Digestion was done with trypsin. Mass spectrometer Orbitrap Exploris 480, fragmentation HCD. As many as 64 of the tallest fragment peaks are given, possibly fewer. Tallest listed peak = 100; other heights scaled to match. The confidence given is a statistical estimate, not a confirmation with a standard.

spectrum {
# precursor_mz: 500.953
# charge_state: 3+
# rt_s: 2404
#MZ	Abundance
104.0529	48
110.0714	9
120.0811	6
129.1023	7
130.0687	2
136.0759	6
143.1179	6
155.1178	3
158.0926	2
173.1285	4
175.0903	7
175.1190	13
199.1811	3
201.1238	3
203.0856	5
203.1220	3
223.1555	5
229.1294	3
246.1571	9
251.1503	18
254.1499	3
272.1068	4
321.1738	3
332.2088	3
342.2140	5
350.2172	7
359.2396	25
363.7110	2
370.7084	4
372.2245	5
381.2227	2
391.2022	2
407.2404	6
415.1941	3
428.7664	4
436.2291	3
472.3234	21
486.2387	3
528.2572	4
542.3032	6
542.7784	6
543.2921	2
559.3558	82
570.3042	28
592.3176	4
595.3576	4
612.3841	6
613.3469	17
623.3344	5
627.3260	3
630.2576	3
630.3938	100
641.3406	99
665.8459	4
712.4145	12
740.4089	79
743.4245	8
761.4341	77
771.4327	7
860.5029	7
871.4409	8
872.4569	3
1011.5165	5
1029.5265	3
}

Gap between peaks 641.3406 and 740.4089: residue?
gap=99.0683; residue=valine (V); residue mass=99.0684

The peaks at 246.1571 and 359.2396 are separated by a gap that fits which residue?
The spacing comes out at 113.0825. That corresponds to leucine or isoleucine (L/I), residue mass 113.0841.

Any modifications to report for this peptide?
No reportable modification.

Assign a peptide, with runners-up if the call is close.
HLVGYAVMASILAR (firm, 99%)

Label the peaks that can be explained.
y1 = 175.1190; y2 = 246.1571; y3 = 359.2396; y4 = 472.3234; y5 = 559.3558; y6 = 630.3938; y7 = 761.4341; y7^2 = 381.2227; y8 = 860.5029; b2 = 251.1503; b3 = 350.2172; b4 = 407.2404; b5 = 570.3042; b6 = 641.3406; b6^2 = 321.1738; b7 = 740.4089; b7^2 = 370.7084; b8^2 = 436.2291; b10 = 1029.5265; y1-17 = 158.0926; y2-17 = 229.1294; y3-17 = 342.2140; y6-18 = 612.3841; y7-18 = 743.4245; b3-18 = 332.2088; b6-18 = 623.3344; b10-18 = 1011.5165; a2 = 223.1555; a6 = 613.3469; a7 = 712.4145; SI-28 internal = 173.1285; MA-28 internal = 175.0903; SI internal = 201.1238; MA internal = 203.0856; Imm-M = 104.0529; Imm-H = 110.0714; Imm-Y = 136.0759

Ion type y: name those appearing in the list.
y1, y2, y3, y4, y5, y6, y7 and y8.